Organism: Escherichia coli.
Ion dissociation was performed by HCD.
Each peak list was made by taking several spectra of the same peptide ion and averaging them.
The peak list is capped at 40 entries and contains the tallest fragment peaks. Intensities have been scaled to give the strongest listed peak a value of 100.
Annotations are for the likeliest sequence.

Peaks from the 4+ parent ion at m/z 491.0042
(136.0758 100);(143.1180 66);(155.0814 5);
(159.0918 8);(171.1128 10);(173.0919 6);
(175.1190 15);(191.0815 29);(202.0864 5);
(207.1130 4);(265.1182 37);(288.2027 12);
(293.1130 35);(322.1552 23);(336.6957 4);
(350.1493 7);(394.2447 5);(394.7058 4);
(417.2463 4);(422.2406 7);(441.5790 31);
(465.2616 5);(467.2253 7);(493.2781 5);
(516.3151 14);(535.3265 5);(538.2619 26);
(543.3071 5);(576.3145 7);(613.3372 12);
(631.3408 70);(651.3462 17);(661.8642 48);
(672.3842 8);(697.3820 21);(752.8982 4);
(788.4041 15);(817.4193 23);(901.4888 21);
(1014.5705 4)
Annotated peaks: y(1)+ +R (175.1190), y(3)+ +YE (467.2253), y(4)+ +A (538.2619), y(5)+ +I (651.3462), y(6)+ +H (788.4041), y(6)++ (394.7058), y(7)+ +L (901.4888), y(8)+ +L (1014.5705), y(9)++ +A (543.3071), b(2)+ +GI (171.1128), a(2)+ (143.1180), immonium Y (136.0758)
Interpretation: GIYEAPGM(+57.02)ALLHIAYER
Conf.: 70%
Also possible: (+57.02)-GIYEAPGMALLHIAYER (20%); GIYE(+57.02)APGMALLHIAYER (10%)
Too few site-determining ions to place the modification firmly.
Source protein: Argininosuccinate synthase (argG, P0A6E4)